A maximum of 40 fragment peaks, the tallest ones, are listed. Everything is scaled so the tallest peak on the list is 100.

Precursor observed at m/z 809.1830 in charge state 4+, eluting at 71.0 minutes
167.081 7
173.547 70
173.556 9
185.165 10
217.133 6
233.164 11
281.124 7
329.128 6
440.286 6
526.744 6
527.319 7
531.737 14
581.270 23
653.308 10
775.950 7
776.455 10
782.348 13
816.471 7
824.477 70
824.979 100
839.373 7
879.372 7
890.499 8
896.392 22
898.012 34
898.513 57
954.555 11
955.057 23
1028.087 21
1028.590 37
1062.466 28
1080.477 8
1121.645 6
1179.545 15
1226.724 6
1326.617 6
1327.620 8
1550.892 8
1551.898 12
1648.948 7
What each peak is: 440.286 y4+; 527.319 y5+ +S; 1226.724 y11+; 1550.892 y14+ +PNI; 775.950 y14++; 824.477 y15++ +P; 898.012 y16++ +F; 954.555 y17++ +I; 1028.087 y18++ +F; 329.128 b3+ +C[Carbamidomethyl]PA; 653.308 b6+ +PNL; 782.348 b7+ +E; 839.373 b8+ +G; 896.392 b9+ +G; 1080.477 b11+ +PS; 1179.545 b12+ +V; 1326.617 b13+ +F; 879.372 b9-NH3+; 1062.466 b11-H2O+; 776.455 y14++ isotope; 824.979 y15++ isotope; 898.513 y16++ isotope; 955.057 y17++ isotope; 1028.590 y18++ isotope; 1327.620 b13+ isotope; 1551.898 y14+ isotope
Potential peptides:
#1 C[Carbamidomethyl]PAPNLEGGPSVFIFPPNIKDVLMISLT[Dehydrated]PK - very low
#2 C[Carbamidomethyl]PAPNLEGGPSVFIFPPNIKDVLMIS[Dehydrated]LTPK - very low

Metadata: The sample originates from Mus musculus. The sample: material: macrophage protein extract; treatment: LPS stimulation overnight; dose: 500 ng/ml LPS; extract: immunoprecipitation with biotinylated monoclonal antibody. Digest: trypsin. Setup: Orbitrap Fusion Lumos, HCD.